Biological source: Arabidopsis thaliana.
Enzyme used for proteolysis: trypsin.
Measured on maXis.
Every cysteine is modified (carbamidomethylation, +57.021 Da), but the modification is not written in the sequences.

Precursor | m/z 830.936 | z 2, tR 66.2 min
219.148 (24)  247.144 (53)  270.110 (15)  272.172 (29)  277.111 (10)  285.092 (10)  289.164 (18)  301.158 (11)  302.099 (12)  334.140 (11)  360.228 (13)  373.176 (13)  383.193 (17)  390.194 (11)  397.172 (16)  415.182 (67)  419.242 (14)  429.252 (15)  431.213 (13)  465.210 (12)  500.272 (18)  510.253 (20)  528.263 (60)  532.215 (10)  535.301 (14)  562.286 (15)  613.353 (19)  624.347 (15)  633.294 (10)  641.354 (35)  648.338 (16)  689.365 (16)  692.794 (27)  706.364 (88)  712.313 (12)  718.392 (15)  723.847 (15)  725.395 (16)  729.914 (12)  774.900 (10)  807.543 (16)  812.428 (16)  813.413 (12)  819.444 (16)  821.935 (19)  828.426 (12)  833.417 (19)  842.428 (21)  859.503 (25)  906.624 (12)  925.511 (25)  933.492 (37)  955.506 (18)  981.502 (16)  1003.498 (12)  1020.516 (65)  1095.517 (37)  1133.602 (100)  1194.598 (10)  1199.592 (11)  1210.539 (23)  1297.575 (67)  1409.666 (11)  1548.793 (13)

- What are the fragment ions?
  219.148  internal-FV-CO
247.144  internal-FV
289.164  y2
302.099  internal-N[Deamidated]GE
397.172  b4-H2O
415.182  b4
500.272  a5
510.253  b5-H2O
528.263  b5
535.301  y4
613.353  a6
641.354  b6
706.364  y6
819.444  y7
821.935  precursor-H2O²⁺
842.428  b8
933.492  y8
955.506  b9
1003.498  y9-NH3
1020.516  y9
1133.602  y10

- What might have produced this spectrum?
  {"LN[Deamidated]GELLSNLGNFVNR": "98%"}

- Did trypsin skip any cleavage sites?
  None.

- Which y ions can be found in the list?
  y2, y4, y6, y7, y8, y9 and y10.